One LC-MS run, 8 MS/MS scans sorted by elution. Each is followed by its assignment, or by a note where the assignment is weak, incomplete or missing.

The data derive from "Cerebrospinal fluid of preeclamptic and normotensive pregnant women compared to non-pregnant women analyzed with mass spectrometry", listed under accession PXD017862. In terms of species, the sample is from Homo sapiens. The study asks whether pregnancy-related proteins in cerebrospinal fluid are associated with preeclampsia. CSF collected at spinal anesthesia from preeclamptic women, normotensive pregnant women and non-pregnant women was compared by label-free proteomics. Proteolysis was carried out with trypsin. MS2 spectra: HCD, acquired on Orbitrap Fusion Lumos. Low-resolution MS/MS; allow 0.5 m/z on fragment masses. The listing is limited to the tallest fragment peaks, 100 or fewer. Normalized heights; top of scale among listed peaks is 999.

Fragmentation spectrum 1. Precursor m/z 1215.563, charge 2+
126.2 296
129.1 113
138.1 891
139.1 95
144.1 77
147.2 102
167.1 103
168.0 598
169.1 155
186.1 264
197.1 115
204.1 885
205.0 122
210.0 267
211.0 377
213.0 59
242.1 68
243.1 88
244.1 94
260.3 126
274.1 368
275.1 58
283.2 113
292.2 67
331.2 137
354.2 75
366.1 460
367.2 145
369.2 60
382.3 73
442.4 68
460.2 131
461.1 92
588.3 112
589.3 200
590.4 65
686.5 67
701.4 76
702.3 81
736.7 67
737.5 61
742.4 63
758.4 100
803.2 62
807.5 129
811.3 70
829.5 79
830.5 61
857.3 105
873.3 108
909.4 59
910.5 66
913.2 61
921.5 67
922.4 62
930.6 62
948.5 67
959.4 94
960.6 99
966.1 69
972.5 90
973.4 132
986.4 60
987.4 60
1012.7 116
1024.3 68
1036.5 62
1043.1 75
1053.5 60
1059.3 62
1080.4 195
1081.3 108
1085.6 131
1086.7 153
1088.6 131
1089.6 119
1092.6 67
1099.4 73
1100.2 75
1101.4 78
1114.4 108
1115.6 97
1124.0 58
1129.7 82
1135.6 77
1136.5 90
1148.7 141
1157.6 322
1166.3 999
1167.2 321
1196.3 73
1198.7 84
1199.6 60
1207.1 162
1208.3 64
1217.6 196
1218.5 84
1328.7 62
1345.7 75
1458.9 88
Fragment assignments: 147.2 -> y1, 260.3 -> y2, 331.2 -> y3, 460.2 -> y4, 589.3 -> y5, 702.3 -> y6, 959.4 -> y8, 1088.6 -> y9, 1217.6 -> y10, 1345.7 -> y11, 1458.9 -> y12, 909.4 -> y15++, 1166.3 -> y21++, 197.1 -> b2, 382.3 -> b4, 742.4 -> b8, 857.3 -> b9, 972.5 -> b10, 1085.6 -> b11, 129.1 -> y1-H2O, 242.1 -> y2-H2O, 243.1 -> y2-NH3, 442.4 -> y4-H2O, 1328.7 -> y11-NH3, 354.2 -> a4, 829.5 -> a9, 590.4 -> y5 isotope, 1218.5 -> y10 isotope
Sequence: VPGQGSSEDDLQEEEQIEQ(deam)AIK (firm)
Mods: deamidation on Q19 | Share of listed intensity explained: 26% | Taxon: Homo sapiens | Order taken from the database: G3-Q4, G5-S7, E15-Q16

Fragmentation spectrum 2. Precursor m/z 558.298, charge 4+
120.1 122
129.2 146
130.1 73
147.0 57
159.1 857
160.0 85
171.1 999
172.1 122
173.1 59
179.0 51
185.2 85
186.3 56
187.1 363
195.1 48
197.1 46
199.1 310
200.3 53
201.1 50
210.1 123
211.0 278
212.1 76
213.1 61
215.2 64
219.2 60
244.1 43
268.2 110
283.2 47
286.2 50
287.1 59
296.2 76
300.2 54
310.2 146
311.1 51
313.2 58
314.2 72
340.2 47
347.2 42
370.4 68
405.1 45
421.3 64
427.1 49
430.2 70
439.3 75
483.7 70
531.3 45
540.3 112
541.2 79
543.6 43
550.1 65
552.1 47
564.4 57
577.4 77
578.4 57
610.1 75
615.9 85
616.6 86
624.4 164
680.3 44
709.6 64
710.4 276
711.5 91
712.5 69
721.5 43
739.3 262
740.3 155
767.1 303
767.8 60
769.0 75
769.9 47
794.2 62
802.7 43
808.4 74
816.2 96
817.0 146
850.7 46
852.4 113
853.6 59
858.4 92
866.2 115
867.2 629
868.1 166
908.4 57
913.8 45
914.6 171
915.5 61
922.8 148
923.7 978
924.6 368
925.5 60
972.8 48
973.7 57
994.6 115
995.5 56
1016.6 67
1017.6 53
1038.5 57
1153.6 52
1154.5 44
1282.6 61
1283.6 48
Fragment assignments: 147.0 -> y1, 310.2 -> y2, 439.3 -> y3, 624.4 -> y5, 739.3 -> y6, 852.4 -> y7, 1038.5 -> y8, 1153.6 -> y9, 577.4 -> y9++, 1282.6 -> y10, 710.4 -> y11++, 767.1 -> y12++, 816.2 -> y13++, 867.2 -> y14++, 923.7 -> y15++, 615.9 -> y15+++, 1016.6 -> y17++, 199.1 -> b2, 286.2 -> b3, 129.2 -> y1-H2O, 914.6 -> y15-H2O++, 268.2 -> b3-H2O, 171.1 -> a2, 858.4 -> y14-NH3++ or y14-H2O++, 159.1 -> W immonium, 740.3 -> y6 isotope, 853.6 -> y7 isotope, 1154.5 -> y9 isotope, 1283.6 -> y10 isotope
Sequence: VVSVLTVLHQ(deam)DWLN(deam)GKEYK (good)
Mods: deamidation on Q10 and deamidation on N14 | Share of listed intensity explained: 54% | Order taken from the database: G15-K16

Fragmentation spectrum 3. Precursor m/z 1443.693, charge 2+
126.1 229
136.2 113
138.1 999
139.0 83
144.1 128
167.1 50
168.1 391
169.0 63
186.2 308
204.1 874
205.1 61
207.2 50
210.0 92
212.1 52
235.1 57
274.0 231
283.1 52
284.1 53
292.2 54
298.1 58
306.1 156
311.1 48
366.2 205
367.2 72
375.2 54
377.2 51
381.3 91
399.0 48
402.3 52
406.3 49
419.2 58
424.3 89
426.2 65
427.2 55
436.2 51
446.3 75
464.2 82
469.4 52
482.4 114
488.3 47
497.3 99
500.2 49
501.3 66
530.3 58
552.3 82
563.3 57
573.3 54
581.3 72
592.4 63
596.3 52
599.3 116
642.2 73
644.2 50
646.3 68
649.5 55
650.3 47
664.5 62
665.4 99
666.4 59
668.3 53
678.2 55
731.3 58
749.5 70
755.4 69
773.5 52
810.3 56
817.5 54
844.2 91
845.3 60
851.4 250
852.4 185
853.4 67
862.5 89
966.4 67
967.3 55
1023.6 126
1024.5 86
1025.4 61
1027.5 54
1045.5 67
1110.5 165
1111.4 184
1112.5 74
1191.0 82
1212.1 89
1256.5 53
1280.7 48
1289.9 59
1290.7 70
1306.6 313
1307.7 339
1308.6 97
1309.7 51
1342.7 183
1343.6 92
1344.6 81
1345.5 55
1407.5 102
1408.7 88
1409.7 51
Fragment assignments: 424.3 -> y3, 552.3 -> y4, 665.4 -> y5, 851.4 -> y7, 966.4 -> y8, 1023.6 -> y9, 1110.5 -> y10, 1306.6 -> y12, 1212.1 -> y22++, 1290.7 -> y24++, 235.1 -> b2, 306.1 -> b3, 377.2 -> b4, 464.2 -> b5, 749.5 -> b8, 862.5 -> b9, 292.2 -> y2-H2O, 446.3 -> b5-H2O, 731.3 -> b8-H2O, 207.2 -> a2, 436.2 -> a5, 1407.5 -> y13 or y26++, 136.2 -> Y immonium, 1024.5 -> y9 isotope
Sequence: AYAASPTSITVTWETPVSGN(deam)GEIQNYK picked at isotope +1 (good)
Mods: deamidation on N20 | Share of listed intensity explained: 23% | Taxon: Homo sapiens | Order taken from the database: A1-Y2, P6-S8, T10-T15, P16-V17, G21-E22, N25-K27

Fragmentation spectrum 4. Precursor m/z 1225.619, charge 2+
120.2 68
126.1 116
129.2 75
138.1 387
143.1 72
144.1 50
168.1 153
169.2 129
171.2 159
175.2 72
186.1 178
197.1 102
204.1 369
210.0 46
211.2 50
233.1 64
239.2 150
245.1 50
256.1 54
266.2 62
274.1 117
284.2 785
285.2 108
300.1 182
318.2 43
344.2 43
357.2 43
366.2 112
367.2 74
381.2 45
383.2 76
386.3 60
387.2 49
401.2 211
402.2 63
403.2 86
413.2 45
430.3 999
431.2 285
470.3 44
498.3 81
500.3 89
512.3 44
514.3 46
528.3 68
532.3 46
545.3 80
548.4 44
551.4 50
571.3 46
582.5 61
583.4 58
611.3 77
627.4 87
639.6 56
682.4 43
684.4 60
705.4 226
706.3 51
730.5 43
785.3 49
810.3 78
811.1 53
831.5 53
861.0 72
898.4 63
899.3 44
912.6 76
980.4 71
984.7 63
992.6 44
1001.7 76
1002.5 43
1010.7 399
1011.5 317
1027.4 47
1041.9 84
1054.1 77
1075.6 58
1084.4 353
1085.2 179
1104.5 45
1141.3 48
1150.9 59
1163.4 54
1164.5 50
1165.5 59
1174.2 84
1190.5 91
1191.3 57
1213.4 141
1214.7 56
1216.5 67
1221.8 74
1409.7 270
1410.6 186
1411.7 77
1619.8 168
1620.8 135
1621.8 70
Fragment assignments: 175.2 -> y1, 430.3 -> y4, 545.3 -> y5, 682.4 -> y6, 785.3 -> y7, 898.4 -> y8, 1027.4 -> y9, 1084.4 -> y10, 1213.4 -> y11, 1409.7 -> y13, 705.4 -> y13++, 1619.8 -> y15, 810.3 -> y15++, 861.0 -> y16++, 912.6 -> y17++, 1010.7 -> y19++, 171.2 -> b2, 284.2 -> b3, 431.2 -> b4, 627.4 -> b6, 730.5 -> b7, 831.5 -> b8, 245.1 -> y2-NH3, 266.2 -> b3-H2O, 143.1 -> a2, 256.1 -> a3, 403.2 -> a4, 500.3 -> a5, 899.3 -> y8 isotope, 1085.2 -> y10 isotope, 1410.6 -> y13 isotope, 1620.8 -> y15 isotope
Sequence: GLLFPVCTPLPVEGELCHDPASR (firm)
Mods: none | Share of listed intensity explained: 49% | Taxon: Homo sapiens | Order taken from the database: G1-L2, P5-V6, P9-L10, P11-V12, P20-S22

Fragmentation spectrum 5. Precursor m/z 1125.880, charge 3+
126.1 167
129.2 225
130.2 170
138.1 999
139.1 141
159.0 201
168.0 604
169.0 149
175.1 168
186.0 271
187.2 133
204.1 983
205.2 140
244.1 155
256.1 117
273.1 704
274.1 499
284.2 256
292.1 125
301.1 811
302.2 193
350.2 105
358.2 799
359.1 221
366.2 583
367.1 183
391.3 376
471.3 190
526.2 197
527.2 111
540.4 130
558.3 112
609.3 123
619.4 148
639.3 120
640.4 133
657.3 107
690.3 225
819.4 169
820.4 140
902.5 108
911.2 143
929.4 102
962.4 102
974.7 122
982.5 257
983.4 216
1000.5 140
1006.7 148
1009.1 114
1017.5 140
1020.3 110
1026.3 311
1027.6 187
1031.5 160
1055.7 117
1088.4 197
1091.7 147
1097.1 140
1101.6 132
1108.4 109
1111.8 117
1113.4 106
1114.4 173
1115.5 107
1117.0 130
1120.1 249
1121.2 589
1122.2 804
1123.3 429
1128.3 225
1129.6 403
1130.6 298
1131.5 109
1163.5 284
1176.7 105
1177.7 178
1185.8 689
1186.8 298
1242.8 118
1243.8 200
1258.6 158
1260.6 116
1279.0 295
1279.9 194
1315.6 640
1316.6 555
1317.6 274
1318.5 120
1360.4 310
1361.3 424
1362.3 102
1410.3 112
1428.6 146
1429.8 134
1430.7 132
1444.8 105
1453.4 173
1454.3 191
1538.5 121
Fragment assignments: 175.1 -> y1, 391.3 -> y3, 619.4 -> y5, 690.3 -> y6, 819.4 -> y7, 982.5 -> y8, 1129.6 -> y9, 1258.6 -> y10, 1315.6 -> y11, 1428.6 -> y12, 1185.8 -> y20++, 1360.4 -> y23++, 1453.4 -> y25++, 1538.5 -> y27++, 301.1 -> b2, 358.2 -> b3, 471.3 -> b4, 558.3 -> b5, 657.3 -> b6, 974.7 -> b17++, 273.1 -> a2, 639.3 -> b6-H2O or y16+++, 1279.0 -> b22++ or y22++, 1120.1 -> precursor-H2O+++, 159.0 -> W immonium, 359.1 -> b3 isotope, 1130.6 -> y9 isotope, 1316.6 -> y11 isotope, 1429.8 -> y12 isotope
Sequence: NWGLSVYADKPETTKEQLGEFYEALDCLR (firm)
Mods: none | Share of listed intensity explained: 36% | Taxon: Homo sapiens | Order taken from the database: N1-W2, Y7-D9, K10-Q17, L25-D26, C27-L28

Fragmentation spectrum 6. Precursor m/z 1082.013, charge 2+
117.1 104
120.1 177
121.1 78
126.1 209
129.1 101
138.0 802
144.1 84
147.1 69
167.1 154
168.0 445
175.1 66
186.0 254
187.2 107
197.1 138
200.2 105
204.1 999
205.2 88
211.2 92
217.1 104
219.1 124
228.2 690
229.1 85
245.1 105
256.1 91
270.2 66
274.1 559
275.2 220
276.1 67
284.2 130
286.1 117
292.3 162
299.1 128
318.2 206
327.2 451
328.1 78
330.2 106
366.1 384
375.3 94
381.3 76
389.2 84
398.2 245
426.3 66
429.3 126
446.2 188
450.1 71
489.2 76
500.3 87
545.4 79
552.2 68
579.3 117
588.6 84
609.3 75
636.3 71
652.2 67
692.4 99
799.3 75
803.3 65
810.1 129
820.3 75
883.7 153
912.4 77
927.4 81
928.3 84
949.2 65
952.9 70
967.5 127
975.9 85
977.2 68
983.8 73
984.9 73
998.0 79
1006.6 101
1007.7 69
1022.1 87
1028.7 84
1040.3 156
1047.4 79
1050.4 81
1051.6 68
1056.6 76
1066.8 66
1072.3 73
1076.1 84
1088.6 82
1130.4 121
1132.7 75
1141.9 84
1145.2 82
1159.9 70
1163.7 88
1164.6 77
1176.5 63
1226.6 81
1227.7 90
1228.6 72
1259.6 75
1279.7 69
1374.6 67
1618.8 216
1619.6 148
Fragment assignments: 147.1 -> y1, 450.1 -> y4, 579.3 -> y5, 692.4 -> y6, 820.3 -> y7, 967.5 -> y8, 1130.4 -> y9, 1259.6 -> y10, 1374.6 -> y11, 1618.8 -> y13, 810.1 -> y13++, 883.7 -> y14++, 228.2 -> b2, 327.2 -> b3, 398.2 -> b4, 545.4 -> b5, 129.1 -> y1-H2O, 330.2 -> y3-NH3, 803.3 -> y7-NH3, 211.2 -> b2-NH3, 381.3 -> b4-NH3, 299.1 -> a3, 200.2 -> a2 or y2-H2O, 120.1 -> F immonium, 1619.6 -> y13 isotope
Sequence: VQVAFPFDEYFQIECEAK (firm)
Mods: none | Share of listed intensity explained: 28% | Taxon: Homo sapiens | Order taken from the database: V1-Q2, P6-F7, C15-A17

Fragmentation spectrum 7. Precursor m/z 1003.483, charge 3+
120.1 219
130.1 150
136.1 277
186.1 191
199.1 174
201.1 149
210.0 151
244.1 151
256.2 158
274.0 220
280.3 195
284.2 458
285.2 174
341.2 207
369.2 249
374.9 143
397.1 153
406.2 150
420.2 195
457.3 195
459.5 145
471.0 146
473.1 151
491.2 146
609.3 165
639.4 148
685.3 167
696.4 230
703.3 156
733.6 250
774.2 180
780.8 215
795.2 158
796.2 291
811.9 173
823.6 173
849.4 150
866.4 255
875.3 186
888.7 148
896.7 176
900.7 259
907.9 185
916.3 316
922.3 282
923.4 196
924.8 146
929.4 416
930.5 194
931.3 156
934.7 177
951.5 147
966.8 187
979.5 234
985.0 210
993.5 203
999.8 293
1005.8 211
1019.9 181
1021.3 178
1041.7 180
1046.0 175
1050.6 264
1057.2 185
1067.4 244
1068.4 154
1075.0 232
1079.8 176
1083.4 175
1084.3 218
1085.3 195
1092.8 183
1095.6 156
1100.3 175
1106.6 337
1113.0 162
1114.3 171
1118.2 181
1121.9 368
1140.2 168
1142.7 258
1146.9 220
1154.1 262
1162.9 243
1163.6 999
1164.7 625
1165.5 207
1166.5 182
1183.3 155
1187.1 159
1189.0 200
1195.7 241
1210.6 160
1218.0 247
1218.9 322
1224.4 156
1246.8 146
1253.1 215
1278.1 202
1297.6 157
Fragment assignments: -
Sequence: not identified

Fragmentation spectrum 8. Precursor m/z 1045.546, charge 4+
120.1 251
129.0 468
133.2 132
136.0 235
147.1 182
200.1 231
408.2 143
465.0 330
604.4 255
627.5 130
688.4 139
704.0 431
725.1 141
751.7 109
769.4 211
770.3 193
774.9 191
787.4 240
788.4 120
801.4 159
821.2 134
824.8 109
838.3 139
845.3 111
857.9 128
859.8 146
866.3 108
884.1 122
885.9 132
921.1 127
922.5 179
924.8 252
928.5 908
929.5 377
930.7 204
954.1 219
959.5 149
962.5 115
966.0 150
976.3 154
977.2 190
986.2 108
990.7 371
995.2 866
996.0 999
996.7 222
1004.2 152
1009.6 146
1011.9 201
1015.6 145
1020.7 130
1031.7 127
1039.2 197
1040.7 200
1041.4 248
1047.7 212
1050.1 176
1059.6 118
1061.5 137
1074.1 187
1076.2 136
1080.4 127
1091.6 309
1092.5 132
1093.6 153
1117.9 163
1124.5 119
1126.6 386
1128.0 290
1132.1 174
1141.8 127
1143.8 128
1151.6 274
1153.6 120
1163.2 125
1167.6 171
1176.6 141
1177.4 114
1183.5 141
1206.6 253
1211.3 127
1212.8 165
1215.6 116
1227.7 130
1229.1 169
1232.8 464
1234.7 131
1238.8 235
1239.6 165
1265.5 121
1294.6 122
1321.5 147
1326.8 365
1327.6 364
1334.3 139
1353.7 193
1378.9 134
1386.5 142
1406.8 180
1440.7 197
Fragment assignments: 147.1 -> y1, 604.4 -> y5, 928.5 -> y9, 465.0 -> y9++, 1091.6 -> y10, 1238.8 -> y11, 1353.7 -> y12, 1440.7 -> y13, 1326.8 -> y24++, 787.4 -> b8, 1176.6 -> b23++, 129.0 -> y1-H2O, 408.2 -> b5-H2O, 769.4 -> b8-H2O, 120.1 -> F immonium, 136.0 -> Y immonium, 788.4 -> b8 isotope, 929.5 -> y9 isotope, 1092.5 -> y10 isotope, 1239.6 -> y11 isotope
Sequence: AAPSVTLFPPSSEELQANKATLVC(cam)LISDFYPGAVTVAWK picked at isotope +1 (good)
Mods: carbamidomethylation on C24 | Share of listed intensity explained: 26% | Order taken from the database: A1-F8, P9-L15, Q16-V23, C24-I26, P31-V34, T35-W38